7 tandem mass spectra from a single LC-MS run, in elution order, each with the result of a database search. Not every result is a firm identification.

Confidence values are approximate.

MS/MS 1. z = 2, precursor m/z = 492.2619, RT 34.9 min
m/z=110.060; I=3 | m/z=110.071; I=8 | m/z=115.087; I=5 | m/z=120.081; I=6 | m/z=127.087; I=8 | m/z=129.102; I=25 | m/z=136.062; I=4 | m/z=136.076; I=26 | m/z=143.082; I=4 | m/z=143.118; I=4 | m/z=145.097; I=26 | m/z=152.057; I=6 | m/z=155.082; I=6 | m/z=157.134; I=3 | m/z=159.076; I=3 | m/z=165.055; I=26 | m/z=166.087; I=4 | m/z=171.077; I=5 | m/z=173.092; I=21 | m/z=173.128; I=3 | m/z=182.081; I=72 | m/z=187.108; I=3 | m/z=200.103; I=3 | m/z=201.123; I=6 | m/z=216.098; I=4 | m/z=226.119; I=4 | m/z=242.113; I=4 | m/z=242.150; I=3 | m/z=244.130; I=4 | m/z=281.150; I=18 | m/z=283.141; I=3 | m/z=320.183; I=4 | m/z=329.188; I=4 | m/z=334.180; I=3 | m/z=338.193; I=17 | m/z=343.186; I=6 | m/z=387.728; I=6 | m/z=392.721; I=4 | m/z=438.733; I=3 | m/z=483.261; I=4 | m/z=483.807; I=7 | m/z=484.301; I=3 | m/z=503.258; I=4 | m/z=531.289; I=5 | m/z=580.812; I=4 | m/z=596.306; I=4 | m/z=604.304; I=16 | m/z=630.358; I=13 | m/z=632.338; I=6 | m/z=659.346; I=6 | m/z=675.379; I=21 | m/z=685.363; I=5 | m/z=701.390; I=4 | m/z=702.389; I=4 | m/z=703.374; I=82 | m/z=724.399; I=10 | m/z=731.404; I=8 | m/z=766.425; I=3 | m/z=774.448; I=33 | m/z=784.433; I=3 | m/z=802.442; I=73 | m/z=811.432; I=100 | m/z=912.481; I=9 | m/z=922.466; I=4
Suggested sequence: ATSSRTVVY
ID confidence: 99%
Calculated mass: 982.5084 Da
Precursor mass error: +0.9 ppm
Intensity explained: 69%
Taxon: Homo sapiens
Ions assigned: {"811.432": "y7", "703.374": "b7", "802.442": "b8", "182.081": "y1", "774.448": "a8", "136.076": "imm. Y", "145.097": "a2", "173.092": "b2", "675.379": "a7", "281.150": "y2", "604.304": "b6", "724.399": "y6", "912.481": "y8", "155.082": "b2-H2O", "343.186": "b7-H2O^2", "201.123": "TV internal", "685.363": "b7-H2O", "503.258": "b5", "483.261": "parent-H2O^2", "392.721": "b8-H2O^2", "242.113": "b3-H2O", "173.128": "TV-CO internal", "784.433": "b8-H2O"}

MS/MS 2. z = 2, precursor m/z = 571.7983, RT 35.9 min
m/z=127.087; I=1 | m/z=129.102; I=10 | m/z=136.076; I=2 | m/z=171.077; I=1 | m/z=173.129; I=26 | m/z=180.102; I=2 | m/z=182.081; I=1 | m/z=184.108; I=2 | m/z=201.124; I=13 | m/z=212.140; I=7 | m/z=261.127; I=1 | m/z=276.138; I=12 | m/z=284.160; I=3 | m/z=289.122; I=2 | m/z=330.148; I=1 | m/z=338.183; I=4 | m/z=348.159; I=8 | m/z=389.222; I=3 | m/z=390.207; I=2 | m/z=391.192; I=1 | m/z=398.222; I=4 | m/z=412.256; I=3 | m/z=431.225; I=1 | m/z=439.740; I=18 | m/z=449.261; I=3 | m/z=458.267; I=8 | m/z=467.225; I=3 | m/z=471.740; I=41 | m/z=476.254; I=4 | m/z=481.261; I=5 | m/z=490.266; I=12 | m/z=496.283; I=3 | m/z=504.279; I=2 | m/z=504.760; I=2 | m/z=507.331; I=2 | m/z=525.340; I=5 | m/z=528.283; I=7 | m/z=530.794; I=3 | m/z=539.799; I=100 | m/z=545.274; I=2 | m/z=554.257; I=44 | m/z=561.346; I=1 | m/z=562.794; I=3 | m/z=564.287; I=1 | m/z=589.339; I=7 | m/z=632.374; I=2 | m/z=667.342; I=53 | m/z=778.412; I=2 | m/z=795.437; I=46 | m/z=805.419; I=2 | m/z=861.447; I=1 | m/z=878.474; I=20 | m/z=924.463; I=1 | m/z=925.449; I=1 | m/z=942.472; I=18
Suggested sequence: SLM[Oxidation]KISERY
ID confidence: 99%
Calculated mass: 1141.5801 Da
Precursor mass error: +1.7 ppm
Intensity explained: 88%
Ions assigned: {"539.799": "parent-CH4SO^2", "667.342": "y5", "795.437": "y6", "554.257": "y4", "471.740": "y7^2", "173.129": "a2", "878.474": "y7-CH4SO", "439.740": "y7-CH4SO^2", "942.472": "y7", "201.124": "b2", "276.138": "M[Oxidation]K internal", "348.159": "b3", "589.339": "b5", "528.283": "y8^2", "525.340": "b5-CH4SO", "481.261": "b8^2", "338.183": "y2", "476.254": "b4", "398.222": "y6^2", "467.225": "y3", "562.794": "parent-H2O^2", "412.256": "b4-CH4SO", "284.160": "b3-CH4SO", "389.222": "LM[Oxidation]K internal", "496.283": "y8-CH4SO^2", "136.076": "imm. Y", "805.419": "b7", "778.412": "y6-NH3", "330.148": "b3-H2O", "182.081": "y1", "925.449": "y7-NH3", "561.346": "a5", "924.463": "y7-H2O", "261.127": "LM[Oxidation] internal"}

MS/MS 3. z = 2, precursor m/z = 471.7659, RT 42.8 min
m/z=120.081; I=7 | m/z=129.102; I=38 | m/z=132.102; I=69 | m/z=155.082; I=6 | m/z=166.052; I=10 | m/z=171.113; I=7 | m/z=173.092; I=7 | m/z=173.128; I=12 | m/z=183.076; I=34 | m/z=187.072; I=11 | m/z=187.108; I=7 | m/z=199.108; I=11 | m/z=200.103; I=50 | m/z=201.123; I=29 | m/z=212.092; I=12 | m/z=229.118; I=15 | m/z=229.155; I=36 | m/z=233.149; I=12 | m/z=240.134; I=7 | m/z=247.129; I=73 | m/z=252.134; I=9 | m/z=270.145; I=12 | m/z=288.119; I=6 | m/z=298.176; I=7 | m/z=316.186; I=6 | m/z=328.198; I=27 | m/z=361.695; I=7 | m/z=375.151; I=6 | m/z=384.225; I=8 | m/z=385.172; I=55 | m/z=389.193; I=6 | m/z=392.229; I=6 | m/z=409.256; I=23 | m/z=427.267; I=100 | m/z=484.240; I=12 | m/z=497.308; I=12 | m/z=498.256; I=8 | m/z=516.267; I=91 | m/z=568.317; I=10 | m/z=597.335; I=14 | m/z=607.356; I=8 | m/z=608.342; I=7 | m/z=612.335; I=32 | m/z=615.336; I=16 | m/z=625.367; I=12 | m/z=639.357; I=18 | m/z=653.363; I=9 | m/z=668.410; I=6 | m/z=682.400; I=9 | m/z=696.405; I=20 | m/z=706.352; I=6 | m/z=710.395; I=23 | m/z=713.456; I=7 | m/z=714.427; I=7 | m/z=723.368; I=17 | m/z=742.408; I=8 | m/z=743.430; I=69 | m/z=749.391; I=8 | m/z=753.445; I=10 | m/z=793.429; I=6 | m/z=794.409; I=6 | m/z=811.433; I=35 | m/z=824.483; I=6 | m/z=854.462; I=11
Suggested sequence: AQKVPTADL
ID confidence: 99%
Calculated mass: 941.5182 Da
Precursor mass error: -1.0 ppm
Intensity explained: 66%
Taxon: Homo sapiens
Ions assigned: {"427.267": "b4", "516.267": "y5", "247.129": "y2", "132.102": "y1", "743.430": "y7", "385.172": "PTAD internal", "200.103": "b2", "811.433": "b8", "183.076": "b2-NH3", "328.198": "b3", "409.256": "b4-H2O", "696.405": "b7", "615.336": "y6", "229.118": "y2-H2O", "625.367": "b6", "270.145": "PTA internal", "187.072": "AD internal", "199.108": "PT internal", "854.462": "y8-NH3", "252.134": "PTA-H2O internal", "498.256": "y5-H2O", "607.356": "b6-H2O", "173.092": "TA internal", "298.176": "VPT internal", "608.342": "b6-NH3", "171.113": "PT-CO internal", "288.119": "TAD internal", "155.082": "TA-H2O internal", "794.409": "b8-NH3", "668.410": "a7"}

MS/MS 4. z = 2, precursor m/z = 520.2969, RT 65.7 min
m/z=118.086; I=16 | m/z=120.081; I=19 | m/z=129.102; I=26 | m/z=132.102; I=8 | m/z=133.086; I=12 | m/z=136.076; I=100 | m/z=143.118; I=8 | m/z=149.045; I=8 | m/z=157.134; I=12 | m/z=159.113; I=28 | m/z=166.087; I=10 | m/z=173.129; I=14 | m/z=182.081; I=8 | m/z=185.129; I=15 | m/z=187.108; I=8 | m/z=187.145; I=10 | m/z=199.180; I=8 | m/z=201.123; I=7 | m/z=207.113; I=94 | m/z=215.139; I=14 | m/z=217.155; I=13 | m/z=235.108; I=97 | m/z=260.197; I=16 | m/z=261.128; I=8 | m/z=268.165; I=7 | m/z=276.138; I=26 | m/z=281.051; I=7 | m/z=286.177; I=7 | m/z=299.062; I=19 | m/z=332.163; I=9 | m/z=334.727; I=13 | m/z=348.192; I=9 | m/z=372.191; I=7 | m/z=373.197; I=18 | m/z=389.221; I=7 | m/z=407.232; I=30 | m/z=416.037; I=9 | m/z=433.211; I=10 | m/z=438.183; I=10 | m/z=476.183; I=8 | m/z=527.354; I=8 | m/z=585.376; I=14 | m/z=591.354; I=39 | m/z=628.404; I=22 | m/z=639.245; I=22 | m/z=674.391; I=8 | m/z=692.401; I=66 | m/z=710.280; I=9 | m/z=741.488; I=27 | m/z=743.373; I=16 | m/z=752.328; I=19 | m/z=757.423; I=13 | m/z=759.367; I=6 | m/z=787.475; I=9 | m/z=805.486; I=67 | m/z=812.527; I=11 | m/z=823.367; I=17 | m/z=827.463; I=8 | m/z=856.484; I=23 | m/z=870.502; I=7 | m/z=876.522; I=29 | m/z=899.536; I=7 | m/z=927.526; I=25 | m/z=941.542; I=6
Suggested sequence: YALTAIM[Oxidation]KL
ID confidence: 50%
Not ruled out: YALTALM[Oxidation]KL, 50%
Mass alone cannot separate the I and L versions.
Ions assigned for the leading candidate: {"136.076": "imm. Y", "235.108": "b2", "207.113": "a2", "805.486": "y7", "692.401": "y6", "591.354": "y5", "407.232": "y3", "876.522": "y8", "741.488": "y7-CH4SO", "276.138": "M[Oxidation]K internal", "628.404": "y6-CH4SO", "260.197": "y2", "185.129": "AL internal", "215.139": "LT internal", "157.134": "AL-CO internal", "812.527": "y8-CH4SO", "433.211": "TAIM[Oxidation] internal", "187.145": "LT-CO internal", "332.163": "AIM[Oxidation] internal", "787.475": "y7-H2O", "348.192": "b3", "527.354": "y5-CH4SO", "132.102": "y1", "674.391": "y6-H2O", "261.128": "IM[Oxidation] internal", "286.177": "ALT internal", "268.165": "ALT-H2O internal", "389.221": "y3-H2O"}

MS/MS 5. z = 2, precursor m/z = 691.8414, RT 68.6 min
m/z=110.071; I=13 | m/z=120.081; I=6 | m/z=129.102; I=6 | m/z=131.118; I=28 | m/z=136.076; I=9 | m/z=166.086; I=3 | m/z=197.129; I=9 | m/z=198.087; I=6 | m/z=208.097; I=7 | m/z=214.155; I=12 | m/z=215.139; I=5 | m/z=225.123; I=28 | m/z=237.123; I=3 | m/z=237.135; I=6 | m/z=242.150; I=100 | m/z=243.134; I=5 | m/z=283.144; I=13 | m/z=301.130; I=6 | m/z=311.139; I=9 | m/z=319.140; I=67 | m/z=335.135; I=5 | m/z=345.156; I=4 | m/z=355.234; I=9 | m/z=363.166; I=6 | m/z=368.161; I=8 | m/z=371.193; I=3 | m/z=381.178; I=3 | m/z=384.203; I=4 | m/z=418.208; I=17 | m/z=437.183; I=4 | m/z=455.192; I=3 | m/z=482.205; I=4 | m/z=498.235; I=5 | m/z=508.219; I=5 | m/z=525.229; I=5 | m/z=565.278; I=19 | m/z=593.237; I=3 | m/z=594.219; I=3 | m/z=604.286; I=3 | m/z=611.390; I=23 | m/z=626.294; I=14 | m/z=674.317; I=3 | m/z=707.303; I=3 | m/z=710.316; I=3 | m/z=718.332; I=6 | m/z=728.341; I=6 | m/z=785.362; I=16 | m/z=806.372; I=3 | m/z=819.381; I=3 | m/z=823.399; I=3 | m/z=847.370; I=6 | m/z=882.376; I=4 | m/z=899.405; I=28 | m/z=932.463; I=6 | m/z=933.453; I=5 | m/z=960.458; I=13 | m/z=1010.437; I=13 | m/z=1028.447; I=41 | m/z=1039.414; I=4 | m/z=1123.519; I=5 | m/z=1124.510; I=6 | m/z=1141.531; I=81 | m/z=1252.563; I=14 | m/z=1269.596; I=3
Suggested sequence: IQIENGYFVHY
ID confidence: 99%
Calculated mass: 1381.6667 Da
Precursor mass error: +1.2 ppm
Intensity explained: 76%
Ions assigned: {"242.150": "b2", "1141.531": "y9", "319.140": "y2", "1028.447": "y8", "899.405": "y7", "225.123": "b2-NH3", "565.278": "y4", "418.208": "y3", "785.362": "y6", "1252.563": "y10-NH3", "626.294": "y10-H2O^2", "283.144": "YF-CO internal", "110.071": "imm. H", "1010.437": "y8-H2O", "214.155": "a2", "311.139": "YF internal", "355.234": "b3", "136.076": "imm. Y", "368.161": "GYF internal", "301.130": "y2-H2O", "1124.510": "y9-NH3", "120.081": "imm. F", "728.341": "y5", "237.135": "VH internal", "243.134": "IE internal", "1123.519": "y9-H2O", "215.139": "IE-CO internal", "335.135": "NGY internal", "482.205": "NGYF internal", "384.203": "FVH internal", "882.376": "y7-NH3", "1269.596": "y10", "371.193": "QIE internal"}

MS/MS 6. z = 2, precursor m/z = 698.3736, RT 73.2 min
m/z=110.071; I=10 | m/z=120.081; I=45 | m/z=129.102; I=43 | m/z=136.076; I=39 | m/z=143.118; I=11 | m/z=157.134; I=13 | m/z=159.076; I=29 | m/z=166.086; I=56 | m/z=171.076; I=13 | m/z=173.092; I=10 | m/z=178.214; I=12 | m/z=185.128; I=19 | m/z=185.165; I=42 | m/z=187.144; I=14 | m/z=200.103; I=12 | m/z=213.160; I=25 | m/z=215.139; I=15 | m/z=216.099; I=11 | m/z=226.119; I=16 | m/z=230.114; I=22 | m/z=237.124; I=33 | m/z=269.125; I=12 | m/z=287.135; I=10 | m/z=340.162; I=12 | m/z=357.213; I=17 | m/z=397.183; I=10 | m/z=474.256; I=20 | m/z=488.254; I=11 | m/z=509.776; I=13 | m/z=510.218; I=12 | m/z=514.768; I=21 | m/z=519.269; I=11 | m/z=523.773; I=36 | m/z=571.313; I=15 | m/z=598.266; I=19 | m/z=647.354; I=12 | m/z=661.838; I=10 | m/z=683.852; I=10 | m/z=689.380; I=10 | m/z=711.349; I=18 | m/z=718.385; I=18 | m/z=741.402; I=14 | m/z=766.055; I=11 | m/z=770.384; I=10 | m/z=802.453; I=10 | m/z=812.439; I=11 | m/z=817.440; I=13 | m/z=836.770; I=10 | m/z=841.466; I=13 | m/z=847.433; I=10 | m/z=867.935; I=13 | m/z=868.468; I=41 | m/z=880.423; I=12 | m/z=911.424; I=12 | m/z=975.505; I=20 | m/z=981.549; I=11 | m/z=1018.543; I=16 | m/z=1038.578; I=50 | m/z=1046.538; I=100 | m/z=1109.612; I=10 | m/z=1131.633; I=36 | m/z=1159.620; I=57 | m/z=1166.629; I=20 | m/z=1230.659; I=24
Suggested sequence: TGAGAGLGRAYALAF
ID confidence: 99%
Calculated mass: 1394.7306 Da
Precursor mass error: +1.4 ppm
Intensity explained: 61%
Taxon: Homo sapiens
Ions assigned: {"1046.538": "b12", "1159.620": "b13", "166.086": "y1", "1038.578": "y10", "120.081": "imm. F", "868.468": "y8", "136.076": "imm. Y", "1131.633": "a13", "523.773": "b12^2", "237.124": "y2", "159.076": "b2", "1230.659": "b14", "230.114": "b3", "514.768": "b12-H2O^2", "975.505": "b11", "1166.629": "y12", "185.128": "AL internal", "1018.543": "a12", "571.313": "b13-H2O^2", "741.402": "b9", "157.134": "AL-CO internal", "269.125": "b4-H2O", "340.162": "b5-H2O", "200.103": "AGA internal", "981.549": "y9", "812.439": "b10", "488.254": "b11^2", "397.183": "b6-H2O", "1109.612": "y11", "287.135": "b4"}

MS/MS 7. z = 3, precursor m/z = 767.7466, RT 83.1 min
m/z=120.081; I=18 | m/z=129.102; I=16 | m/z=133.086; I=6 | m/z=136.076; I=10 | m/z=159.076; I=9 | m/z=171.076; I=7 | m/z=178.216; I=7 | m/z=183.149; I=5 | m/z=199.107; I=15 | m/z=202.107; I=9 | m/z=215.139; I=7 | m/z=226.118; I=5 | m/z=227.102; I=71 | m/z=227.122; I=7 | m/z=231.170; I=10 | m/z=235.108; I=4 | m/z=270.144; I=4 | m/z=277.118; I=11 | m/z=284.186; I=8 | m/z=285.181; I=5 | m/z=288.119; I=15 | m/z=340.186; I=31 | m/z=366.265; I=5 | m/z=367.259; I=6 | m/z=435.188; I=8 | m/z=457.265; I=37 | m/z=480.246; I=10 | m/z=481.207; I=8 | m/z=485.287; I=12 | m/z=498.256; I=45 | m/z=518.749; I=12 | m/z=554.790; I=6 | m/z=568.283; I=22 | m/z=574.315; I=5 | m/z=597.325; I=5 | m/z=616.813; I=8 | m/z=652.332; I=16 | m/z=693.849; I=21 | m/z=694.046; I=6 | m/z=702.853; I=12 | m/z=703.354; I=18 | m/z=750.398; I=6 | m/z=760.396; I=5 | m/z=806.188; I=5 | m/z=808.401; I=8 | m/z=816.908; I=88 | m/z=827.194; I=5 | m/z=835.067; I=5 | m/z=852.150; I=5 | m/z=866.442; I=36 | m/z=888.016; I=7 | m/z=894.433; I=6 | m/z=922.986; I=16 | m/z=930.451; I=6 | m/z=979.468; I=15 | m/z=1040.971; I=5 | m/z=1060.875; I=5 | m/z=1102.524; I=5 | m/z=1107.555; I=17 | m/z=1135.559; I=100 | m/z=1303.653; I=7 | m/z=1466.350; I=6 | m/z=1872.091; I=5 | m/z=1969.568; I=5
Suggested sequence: SNHGARQLDGVPATIDVLPEIV
ID confidence: 90%
Calculated mass: 2300.2125 Da
Precursor mass error: +2.4 ppm
Intensity explained: 67%
Taxon: Homo sapiens
Ions assigned: {"1135.559": "b11", "816.908": "b16^2", "227.102": "PE internal", "498.256": "PATID internal", "457.265": "y4", "866.442": "b17^2", "340.186": "LPE internal", "568.283": "b11^2", "693.849": "b14-H2O^2", "703.354": "b14^2 iso1", "652.332": "b13^2", "922.986": "b18^2", "199.107": "PE-CO internal", "979.468": "b9", "518.749": "b10^2", "702.853": "b14^2", "231.170": "y2", "808.401": "b16-NH3^2", "616.813": "b12^2", "215.139": "TI internal", "1303.653": "b13", "597.325": "PATIDV internal", "270.144": "PAT internal"}

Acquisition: This one is from Homo sapiens. Conditions of this sample: extract: HLA-I bound peptides (immunoprecipitation). No digest: the peptides were measured without adding a protease. How were the spectra acquired? On Orbitrap Fusion Lumos, using HCD.